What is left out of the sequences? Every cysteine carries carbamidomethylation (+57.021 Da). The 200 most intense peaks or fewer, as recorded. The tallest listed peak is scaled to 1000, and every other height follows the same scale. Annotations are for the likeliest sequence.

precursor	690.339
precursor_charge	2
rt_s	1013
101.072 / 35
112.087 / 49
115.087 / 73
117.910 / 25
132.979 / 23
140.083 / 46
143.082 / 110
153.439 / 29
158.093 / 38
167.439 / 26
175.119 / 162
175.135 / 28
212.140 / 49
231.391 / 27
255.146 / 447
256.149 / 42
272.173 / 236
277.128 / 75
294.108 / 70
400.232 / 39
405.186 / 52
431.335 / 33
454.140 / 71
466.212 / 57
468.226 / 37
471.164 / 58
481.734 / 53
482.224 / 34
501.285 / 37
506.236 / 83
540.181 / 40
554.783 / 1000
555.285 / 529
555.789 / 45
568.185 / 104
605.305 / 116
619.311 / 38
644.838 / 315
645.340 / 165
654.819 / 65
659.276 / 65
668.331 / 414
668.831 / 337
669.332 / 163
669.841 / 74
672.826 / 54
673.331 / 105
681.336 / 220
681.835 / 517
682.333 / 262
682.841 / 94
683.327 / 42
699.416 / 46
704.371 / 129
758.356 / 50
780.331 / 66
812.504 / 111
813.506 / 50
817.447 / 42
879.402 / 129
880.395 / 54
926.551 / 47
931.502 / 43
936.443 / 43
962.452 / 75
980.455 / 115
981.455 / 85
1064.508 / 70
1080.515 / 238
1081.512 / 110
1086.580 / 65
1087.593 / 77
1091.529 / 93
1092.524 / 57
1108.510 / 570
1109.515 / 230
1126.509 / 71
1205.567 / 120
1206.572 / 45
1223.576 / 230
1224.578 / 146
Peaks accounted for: 175.119 y1, 272.173 y2, 400.232 y3, 501.285 y4, 699.416 y6, 812.504 y7, 926.551 y8, 1086.580 y9, 619.311 y10^2+, 654.819 y11^2+, 143.082 b2, 294.108 b3, 454.140 b4, 568.185 b5, 780.331 b7, 879.402 b8, 980.455 b9, 1108.510 b10, 1205.567 b11, 158.093 y1-NH3, 255.146 y2-NH3, 962.452 b9-H2O, 115.087 a2, 1080.515 a10, 681.336 p-H2O^2+, 681.835 p-NH3^2+, 101.072 imm Q, 112.087 imm R-NH3, 256.149 y2-NH3 iso1, 682.333 p-NH3^2+ iso1, 682.841 p-NH3^2+ iso2, 813.506 y7 iso1, 981.455 b9 iso1, 1081.512 a10 iso1, 1087.593 y9 iso1, 1109.515 b10 iso1, 1206.572 b11 iso1
Top candidate: AAECNIVVTQPR and a sodium ion in place of a proton (+21.982 Da), position not fixed by the fragments
Conf.: 0.90
Species: Homo sapiens
Observed mass: 1378.663 Da

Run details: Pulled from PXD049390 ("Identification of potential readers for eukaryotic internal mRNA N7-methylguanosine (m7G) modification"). The sample analysed here came from Homo sapiens. Sample details: strain: HepG2; material: cell lysate; extract: biotinylated RNA probe streptavidin pull-down; fraction: gel band 02. The proteins were cleaved with trypsin. Spectra from Orbitrap Fusion Lumos.